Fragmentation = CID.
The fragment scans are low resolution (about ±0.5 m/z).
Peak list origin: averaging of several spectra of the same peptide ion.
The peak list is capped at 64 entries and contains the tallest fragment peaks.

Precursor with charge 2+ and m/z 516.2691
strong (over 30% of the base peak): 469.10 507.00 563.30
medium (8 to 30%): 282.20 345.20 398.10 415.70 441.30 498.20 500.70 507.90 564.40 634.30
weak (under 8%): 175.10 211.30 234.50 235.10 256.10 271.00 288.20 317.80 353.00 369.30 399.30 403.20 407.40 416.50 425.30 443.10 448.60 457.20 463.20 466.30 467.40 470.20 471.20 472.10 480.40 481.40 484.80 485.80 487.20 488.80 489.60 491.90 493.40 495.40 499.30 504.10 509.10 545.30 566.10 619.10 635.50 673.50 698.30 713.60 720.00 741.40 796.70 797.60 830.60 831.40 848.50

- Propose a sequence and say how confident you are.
  * AYYAPPPPR (99%)

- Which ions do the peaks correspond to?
  175.10 y1
235.10 b2
282.20 y5²⁺
369.30 y3
398.10 b3
466.30 y4
469.10 b4
470.20 b4 M+1
507.00 precursor-H2O²⁺
563.30 y5
564.40 y5 M+1
634.30 y6

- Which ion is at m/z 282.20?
  Ion y5²⁺ is the peak at m/z 282.20: the last 5 residues (PPPPR), charge 2+.